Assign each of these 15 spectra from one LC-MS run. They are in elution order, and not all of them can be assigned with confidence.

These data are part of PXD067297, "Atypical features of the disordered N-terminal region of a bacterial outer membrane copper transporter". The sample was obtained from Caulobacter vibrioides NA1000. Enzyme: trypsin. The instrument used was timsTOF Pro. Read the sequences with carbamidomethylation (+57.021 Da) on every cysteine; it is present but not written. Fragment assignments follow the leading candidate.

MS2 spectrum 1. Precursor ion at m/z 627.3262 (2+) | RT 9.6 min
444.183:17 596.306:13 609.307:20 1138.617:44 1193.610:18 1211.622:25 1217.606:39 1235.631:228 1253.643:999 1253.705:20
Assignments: 1138.617 y9+; 444.183 b4+; 1253.643 parent+
Likeliest peptide: DRGDRPERPR
Conf.: 60%
Not ruled out: anything else, probability 40%

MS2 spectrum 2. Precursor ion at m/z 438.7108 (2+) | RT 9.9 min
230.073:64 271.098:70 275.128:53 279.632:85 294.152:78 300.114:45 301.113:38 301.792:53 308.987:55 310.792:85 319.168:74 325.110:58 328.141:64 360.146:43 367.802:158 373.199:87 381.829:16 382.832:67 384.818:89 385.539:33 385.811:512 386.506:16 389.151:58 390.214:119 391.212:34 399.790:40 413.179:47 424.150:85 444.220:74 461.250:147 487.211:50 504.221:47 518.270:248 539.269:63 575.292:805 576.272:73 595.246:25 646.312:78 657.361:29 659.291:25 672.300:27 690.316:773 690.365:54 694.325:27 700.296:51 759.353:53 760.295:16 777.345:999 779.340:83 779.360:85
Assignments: 319.168 y3+ +SGR; 390.214 y4+ +A; 461.250 y5+ +A; 518.270 y6+ +G; 575.292 y7+ +G; 690.316 y8+ +D; 777.345 y9+ +S; 487.211 b6+; 444.220 y5-NH3+; 279.632 y7-NH3++; 672.300 y8-H2O+; 759.353 y9-H2O+; 301.113 internal DGGA
Likeliest peptide: VSDGGAASGR
Conf.: 99%
Elemental formula: C33H57N13O15
Calculated monoisotopic mass: 875.4097 Da
Matched intensity: 58%
Bond coverage: 7 of 9

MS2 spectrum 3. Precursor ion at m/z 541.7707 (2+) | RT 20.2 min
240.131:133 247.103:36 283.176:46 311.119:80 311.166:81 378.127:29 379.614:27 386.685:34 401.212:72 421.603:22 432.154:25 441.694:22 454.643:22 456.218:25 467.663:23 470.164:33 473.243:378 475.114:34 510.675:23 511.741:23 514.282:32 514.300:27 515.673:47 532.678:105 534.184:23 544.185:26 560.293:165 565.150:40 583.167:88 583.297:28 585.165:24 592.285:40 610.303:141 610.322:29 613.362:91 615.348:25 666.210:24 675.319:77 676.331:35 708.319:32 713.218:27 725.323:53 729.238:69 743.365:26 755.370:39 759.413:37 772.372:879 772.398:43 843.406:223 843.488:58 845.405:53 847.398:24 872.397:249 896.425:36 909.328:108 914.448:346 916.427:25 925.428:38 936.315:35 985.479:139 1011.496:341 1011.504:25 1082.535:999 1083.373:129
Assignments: 560.293 y4+; 675.319 y5+ +D; 772.372 y6+ +P; 386.685 y6++; 843.406 y7+ +A; 914.448 y8+ +A; 1011.504 y9+ +P; 240.131 b3+ +APA; 311.166 b4+ +A; 896.425 y8-H2O+; 283.176 a4+; 1082.535 parent+
Likeliest peptide: APAAPDFTHR
Conf.: 99%
Elemental formula: C48H71N15O14
Calculated monoisotopic mass: 1081.5305 Da
Matched intensity: 49%
Bond coverage: 6 of 9

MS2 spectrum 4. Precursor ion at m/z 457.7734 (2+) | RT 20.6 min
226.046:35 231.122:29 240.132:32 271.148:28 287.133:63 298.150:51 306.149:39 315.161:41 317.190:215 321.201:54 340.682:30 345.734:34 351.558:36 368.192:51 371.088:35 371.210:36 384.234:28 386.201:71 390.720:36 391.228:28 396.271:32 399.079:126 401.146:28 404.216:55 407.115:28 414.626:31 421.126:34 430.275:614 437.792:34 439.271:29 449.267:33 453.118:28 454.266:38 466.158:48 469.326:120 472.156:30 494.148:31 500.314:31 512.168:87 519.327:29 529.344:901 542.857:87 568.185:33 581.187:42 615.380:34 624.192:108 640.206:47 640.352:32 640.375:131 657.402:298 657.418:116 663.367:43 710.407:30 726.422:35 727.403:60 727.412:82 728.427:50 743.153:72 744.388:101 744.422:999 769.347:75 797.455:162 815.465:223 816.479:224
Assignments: 317.190 y3+ +AAR; 430.275 y4+ +L; 529.344 y5+ +V; 657.402 y6+ +Q; 744.422 y7+ +S; 815.465 y8+ +A; 386.201 b4+; 640.375 y6-NH3+; 726.422 y7-H2O+; 727.412 y7-NH3+; 797.455 y8-H2O+; 240.132 b3-H2O+; 368.192 b4-H2O+; 449.267 parent-NH3++; 287.133 internal ASQ; 315.161 internal SQV
Likeliest peptide: VASQVLAAR
Conf.: 99%
Elemental formula: C39H71N13O12
Calculated monoisotopic mass: 913.5345 Da
Matched intensity: 61%
Bond coverage: 6 of 8

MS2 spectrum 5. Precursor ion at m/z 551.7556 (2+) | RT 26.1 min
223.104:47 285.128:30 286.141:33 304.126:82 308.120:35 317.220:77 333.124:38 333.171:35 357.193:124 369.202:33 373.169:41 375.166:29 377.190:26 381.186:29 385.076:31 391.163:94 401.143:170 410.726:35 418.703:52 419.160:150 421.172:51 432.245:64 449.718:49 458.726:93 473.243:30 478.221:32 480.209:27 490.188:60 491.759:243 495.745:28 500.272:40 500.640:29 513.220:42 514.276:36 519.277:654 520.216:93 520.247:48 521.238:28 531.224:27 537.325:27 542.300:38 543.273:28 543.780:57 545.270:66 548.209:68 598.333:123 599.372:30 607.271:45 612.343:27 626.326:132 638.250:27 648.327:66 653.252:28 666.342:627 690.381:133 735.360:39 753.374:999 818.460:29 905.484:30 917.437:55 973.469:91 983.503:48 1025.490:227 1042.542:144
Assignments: 317.220 y3+ +AVK; 432.245 y4+ +D; 519.277 y5+ +S; 666.342 y6+ +F; 753.374 y7+ +S; 377.190 y7++; 458.726 y8++ +Y; 973.469 y9+ +G; 648.327 y6-H2O+; 735.360 y7-H2O+; 449.718 y8-H2O++; 478.221 y9-H2O++; 419.160 b4-H2O+; 653.252 b6-H2O+; 286.141 internal DAV; 373.169 internal SDAV; 421.172 internal FSDA
Likeliest peptide: EGYSFSDAVK
Conf.: 99%
Elemental formula: C49H71N11O18
Calculated monoisotopic mass: 1101.4979 Da
Matched intensity: 52%
Bond coverage: 7 of 9

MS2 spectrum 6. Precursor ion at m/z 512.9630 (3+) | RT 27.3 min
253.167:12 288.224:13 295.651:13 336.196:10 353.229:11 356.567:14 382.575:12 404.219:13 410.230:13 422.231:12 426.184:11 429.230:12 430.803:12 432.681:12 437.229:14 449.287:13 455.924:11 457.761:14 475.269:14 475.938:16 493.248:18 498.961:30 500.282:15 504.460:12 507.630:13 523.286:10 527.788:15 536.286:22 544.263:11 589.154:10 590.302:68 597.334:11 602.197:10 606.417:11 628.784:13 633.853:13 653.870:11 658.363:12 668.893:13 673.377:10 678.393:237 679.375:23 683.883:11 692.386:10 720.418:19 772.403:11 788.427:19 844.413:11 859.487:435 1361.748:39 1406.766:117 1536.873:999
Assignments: 493.248 y5+; 590.302 y6+ +P; 295.651 y6++; 859.487 y8+ +LR; 536.286 y10++ +PD; 475.269 y13+++ +PVR; 678.393 b6+; 1406.766 y13-NH3+; 449.287 b4-NH3+; 673.377 b13-NH3++; 1536.873 parent+; 353.229 internal PVR
Likeliest peptide: LPVRPDLRPGGFGR
Conf.: 90%
Elemental formula: C69H113N23O17
Calculated monoisotopic mass: 1535.8685 Da
Matched intensity: 78%
Bond coverage: 5 of 13

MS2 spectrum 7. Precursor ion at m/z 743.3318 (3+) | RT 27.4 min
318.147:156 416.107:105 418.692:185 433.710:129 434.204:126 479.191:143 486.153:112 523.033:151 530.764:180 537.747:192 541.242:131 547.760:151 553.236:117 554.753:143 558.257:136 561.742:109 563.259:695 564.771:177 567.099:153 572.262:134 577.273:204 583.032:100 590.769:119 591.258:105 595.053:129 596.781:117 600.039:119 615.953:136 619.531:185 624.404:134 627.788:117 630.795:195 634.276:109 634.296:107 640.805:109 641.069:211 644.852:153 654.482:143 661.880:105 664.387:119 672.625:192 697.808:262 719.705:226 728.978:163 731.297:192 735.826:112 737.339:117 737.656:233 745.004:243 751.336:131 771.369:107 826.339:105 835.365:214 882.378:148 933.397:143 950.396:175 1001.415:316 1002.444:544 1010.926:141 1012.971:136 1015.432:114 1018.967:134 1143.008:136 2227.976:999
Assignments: 563.259 y4+; 634.296 y5+ +A; 835.365 y7+ +SN; 950.396 y8+ +D; 553.236 b9-NH3++; 630.795 b11-H2O++; 882.378 b16-NH3++; 737.339 parent-H2O+++; 737.656 parent-NH3+++; 2227.976 parent+
Likeliest peptide: AKHDYMQTFGVDSNADICR
Conf.: 60%
Not ruled out: anything else, probability 40%

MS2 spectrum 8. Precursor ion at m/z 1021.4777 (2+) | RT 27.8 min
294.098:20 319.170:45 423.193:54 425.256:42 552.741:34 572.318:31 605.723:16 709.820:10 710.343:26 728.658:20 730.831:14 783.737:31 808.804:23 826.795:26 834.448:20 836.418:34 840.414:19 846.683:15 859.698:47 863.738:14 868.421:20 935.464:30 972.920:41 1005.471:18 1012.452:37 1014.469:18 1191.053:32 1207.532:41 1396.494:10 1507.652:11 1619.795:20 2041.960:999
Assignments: 319.170 y3+ +GSR; 710.343 y6+ +IYD; 868.421 y8+ +AS; 1005.471 y9+ +H; 1207.532 y11+ +DS; 1619.795 y15+; 935.464 y17++ +HL; 423.193 b4+; 2041.960 parent+
Likeliest peptide: GDHLILDADSHASIYDGSR
Conf.: 90%
Elemental formula: C86H132N26O32
Calculated monoisotopic mass: 2040.9501 Da
Matched intensity: 69%
Bond coverage: 7 of 18

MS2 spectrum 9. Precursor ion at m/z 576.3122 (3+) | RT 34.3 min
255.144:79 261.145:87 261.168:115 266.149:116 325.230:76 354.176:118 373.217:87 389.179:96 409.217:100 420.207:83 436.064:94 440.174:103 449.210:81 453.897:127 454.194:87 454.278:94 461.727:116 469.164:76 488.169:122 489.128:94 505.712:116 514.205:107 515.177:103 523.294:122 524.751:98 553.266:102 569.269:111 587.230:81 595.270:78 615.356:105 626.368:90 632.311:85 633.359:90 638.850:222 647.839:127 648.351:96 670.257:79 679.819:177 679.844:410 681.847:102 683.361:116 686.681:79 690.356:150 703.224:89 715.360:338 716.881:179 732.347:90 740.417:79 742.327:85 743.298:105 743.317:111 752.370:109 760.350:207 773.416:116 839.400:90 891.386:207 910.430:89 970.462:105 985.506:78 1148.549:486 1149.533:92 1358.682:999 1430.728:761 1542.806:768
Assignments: 373.217 y3+ +TPR; 690.356 y6+ +M[Oxidation]AV; 910.430 y8+ +GY; 1148.549 y10+ +TH; 1358.682 y12+ +PI; 679.844 y12++; 715.360 y13++ +A; 1542.806 y14+ +L; 255.144 y2-NH3+; 454.278 y4-H2O+; 683.361 y13-CH4SO++; 409.217 internal ITHG
Likeliest peptide: ALLAPITHGYM[Oxidation]AVTPR
Conf.: 90%
Elemental formula: C78H127N21O21S
Calculated monoisotopic mass: 1725.9236 Da
Matched intensity: 37%
Bond coverage: 7 of 15

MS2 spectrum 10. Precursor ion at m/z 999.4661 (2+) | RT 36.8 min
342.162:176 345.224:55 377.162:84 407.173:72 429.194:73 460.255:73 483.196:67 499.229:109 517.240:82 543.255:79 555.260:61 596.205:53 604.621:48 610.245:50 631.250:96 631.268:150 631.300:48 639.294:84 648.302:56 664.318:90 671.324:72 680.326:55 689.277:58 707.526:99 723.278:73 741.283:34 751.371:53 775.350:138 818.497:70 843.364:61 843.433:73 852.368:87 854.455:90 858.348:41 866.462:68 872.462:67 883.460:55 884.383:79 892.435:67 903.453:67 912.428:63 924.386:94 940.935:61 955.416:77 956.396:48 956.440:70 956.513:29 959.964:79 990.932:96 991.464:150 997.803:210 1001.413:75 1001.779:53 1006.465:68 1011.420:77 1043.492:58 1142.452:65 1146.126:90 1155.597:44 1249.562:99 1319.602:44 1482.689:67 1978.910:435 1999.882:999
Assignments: 345.224 y3+ +IGR; 460.255 y4+ +D; 680.326 y6+ +GY; 751.371 y7+ +A; 1155.597 y11+; 1482.689 y14+ +DPD; 631.268 b7+; 843.364 b9+ +PD; 956.440 b10+ +I; 940.935 y19-H2O++; 990.932 parent-NH3++
Likeliest peptide: VTGSNGDPDIGSFAGYDIGR
Conf.: 90%
Elemental formula: C85H128N24O32
Calculated monoisotopic mass: 1996.9126 Da
Matched intensity: 13%
Bond coverage: 8 of 19

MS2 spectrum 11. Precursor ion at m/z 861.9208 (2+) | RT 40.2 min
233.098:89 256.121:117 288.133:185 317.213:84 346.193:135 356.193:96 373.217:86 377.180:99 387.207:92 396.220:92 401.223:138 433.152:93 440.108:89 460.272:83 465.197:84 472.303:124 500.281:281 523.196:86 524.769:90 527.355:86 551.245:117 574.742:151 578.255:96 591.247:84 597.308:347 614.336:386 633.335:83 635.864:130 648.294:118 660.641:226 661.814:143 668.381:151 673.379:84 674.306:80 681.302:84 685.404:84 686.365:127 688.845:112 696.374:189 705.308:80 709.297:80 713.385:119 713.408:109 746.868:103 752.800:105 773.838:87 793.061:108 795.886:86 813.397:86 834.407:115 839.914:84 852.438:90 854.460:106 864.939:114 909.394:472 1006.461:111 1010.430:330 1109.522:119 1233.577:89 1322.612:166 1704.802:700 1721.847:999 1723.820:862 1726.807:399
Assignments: 909.394 y9+; 1010.430 y10+ +T; 1109.522 y11+ +V; 1322.612 y13+ +VN; 661.814 y13++; 746.868 y15++ +GI; 288.133 b3+ +VMG; 401.223 b4+ +I; 500.281 b5+ +V; 614.336 b6+ +N; 713.408 b7+ +V; 597.308 b6-NH3+; 696.374 b7-NH3+; 685.404 a7+
Likeliest peptide: VMGIVNVTPDSFSDGGK
Conf.: 90%
Elemental formula: C74H119N19O26S
Calculated monoisotopic mass: 1721.8294 Da
Matched intensity: 28%
Bond coverage: 7 of 16

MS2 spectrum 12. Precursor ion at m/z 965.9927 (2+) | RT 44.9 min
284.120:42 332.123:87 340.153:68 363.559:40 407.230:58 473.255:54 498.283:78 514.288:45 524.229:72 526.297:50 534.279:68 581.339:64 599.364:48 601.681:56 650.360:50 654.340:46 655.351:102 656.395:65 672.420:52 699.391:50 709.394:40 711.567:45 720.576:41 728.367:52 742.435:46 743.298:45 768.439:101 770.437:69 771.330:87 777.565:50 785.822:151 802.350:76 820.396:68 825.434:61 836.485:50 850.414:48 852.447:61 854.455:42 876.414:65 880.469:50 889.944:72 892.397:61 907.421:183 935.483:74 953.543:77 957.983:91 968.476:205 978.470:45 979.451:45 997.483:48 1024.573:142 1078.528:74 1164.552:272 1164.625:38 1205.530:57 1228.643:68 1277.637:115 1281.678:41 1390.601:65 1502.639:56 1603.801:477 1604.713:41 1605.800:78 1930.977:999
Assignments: 907.421 y9+; 978.470 y10+ +A; 1164.552 y12+ +SV; 1277.637 y13+ +L; 1603.801 y16+ +PTQ; 526.297 b5+; 654.340 b6+ +Q; 854.455 b8+ +LS; 953.543 b9+ +V; 1024.573 b10+ +A; 1228.643 b12+ +GF; 407.230 b4-H2O+; 1930.977 parent+
Likeliest peptide: LDVPTQLSVAGFDDTPGAK
Conf.: 90%
Elemental formula: C85H135N21O30
Calculated monoisotopic mass: 1929.9684 Da
Matched intensity: 44%
Bond coverage: 8 of 18

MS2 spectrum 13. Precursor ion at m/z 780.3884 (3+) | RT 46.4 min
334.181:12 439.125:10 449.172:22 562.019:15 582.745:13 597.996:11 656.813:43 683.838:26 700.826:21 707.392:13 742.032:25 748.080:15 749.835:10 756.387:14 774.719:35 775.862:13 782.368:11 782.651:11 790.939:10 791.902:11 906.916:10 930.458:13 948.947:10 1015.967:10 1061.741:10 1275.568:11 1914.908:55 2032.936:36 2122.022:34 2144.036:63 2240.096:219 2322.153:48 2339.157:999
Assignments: 756.387 y6+; 683.838 y12++; 1914.908 y18+; 2240.096 y21+ +PLD; 656.813 b13++; 930.458 b18++; 2122.022 b20+ +FD; 948.947 y18-H2O++; 774.719 parent-NH3+++; 2339.157 parent+
Likeliest peptide: VPLDGGGYTIDHSSAIYLFDAK
Conf.: 90%
Elemental formula: C107H159N25O34
Calculated monoisotopic mass: 2338.1481 Da
Matched intensity: 78%
Bond coverage: 7 of 21

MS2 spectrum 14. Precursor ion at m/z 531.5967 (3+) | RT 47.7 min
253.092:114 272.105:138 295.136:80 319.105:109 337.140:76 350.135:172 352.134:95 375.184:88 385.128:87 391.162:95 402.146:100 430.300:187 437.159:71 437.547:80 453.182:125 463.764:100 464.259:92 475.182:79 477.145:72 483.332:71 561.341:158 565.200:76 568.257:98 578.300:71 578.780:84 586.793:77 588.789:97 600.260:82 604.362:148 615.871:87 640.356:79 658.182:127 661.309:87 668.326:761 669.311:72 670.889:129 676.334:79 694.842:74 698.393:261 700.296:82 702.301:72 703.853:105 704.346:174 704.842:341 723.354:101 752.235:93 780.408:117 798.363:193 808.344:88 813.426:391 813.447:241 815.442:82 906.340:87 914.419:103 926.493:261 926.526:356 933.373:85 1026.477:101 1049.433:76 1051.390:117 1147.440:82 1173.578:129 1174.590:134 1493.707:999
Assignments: 430.300 y4+; 561.341 y5+ +M; 698.393 y6+ +H; 813.426 y7+ +D; 926.526 y8+ +L; 463.764 y8++; 586.793 y10++ +DM; 668.326 y11++ +Y; 703.853 y12++ +A; 1493.707 y13+ +S; 694.842 y12-H2O++; 350.135 internal AYD; 475.182 internal DMLD
Likeliest peptide: VSAYDMLDHMAVLK
Conf.: 99%
Elemental formula: C70H113N17O21S2
Calculated monoisotopic mass: 1591.7738 Da
Matched intensity: 40%
Bond coverage: 9 of 13

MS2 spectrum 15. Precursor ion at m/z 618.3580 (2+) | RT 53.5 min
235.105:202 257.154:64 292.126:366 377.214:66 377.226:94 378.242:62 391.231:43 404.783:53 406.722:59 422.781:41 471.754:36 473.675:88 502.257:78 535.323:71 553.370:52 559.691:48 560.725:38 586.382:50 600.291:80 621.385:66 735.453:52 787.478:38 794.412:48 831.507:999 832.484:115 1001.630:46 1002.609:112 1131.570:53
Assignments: 831.507 y7+; 1001.630 y9+ +GL; 235.105 b2+ +AY; 292.126 b3+ +G; 502.257 b5+ +LP; 257.154 y2-NH3+
Likeliest peptide: AYGLPITVFVR
Conf.: 90%
Elemental formula: C60H94N14O14
Calculated monoisotopic mass: 1234.7074 Da
Matched intensity: 56%
Bond coverage: 4 of 10